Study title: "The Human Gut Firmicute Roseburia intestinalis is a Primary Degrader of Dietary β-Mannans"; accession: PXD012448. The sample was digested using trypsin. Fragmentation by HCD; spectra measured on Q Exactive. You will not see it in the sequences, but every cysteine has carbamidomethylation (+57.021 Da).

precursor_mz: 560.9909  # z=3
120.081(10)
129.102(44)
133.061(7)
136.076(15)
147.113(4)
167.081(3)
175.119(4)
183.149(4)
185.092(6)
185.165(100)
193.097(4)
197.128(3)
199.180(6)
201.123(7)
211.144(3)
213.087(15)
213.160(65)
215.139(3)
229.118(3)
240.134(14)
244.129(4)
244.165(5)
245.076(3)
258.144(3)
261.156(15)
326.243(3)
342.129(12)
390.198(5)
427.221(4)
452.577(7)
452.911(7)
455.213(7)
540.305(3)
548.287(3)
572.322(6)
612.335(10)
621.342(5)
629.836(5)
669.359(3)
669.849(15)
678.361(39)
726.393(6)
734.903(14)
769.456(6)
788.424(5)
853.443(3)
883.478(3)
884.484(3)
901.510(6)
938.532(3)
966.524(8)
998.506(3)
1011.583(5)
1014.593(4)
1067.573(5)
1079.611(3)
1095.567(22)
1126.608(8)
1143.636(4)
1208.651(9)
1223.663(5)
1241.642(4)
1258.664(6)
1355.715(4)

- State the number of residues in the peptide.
  Residue count: 14.

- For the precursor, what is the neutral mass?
  Using (m/z − 1.00728) × 3, the mass is 1679.951 Da.

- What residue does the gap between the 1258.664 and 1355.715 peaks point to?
  The interval measures 97.051 and matches proline (P), residue mass 97.053.

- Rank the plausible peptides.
    VILPDELLRELEKN: secure

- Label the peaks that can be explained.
  185.17 [a2], 213.16 [b2], 678.36 [y11^2], 261.16 [y2], 669.85 [y11-17^2], 213.09 [int PD], 240.13 [int EK-18], 734.90 [y12^2], 342.13 [int PDE], 1126.61 [y9-17], 452.91 [y11^3 13C], 452.58 [y11^3], 133.06 [y1], 455.21 [int LPDE], 1258.66 [y10], 185.09 [int PD-28], 901.51 [y7], 726.39 [y12-17^2], 572.32 [y9^2], 629.84 [y10^2], 390.20 [y3], 788.42 [y6], 244.13 [y2-17], 1014.59 [y8], 1241.64 [y10-17], 1143.64 [y9], 1355.72 [y11], 183.15 [int LP-28], 211.14 [int LP], 669.36 [y11-18^2], 884.48 [y7-17], 258.14 [int EK], 245.08 [int DE], 326.24 [b3]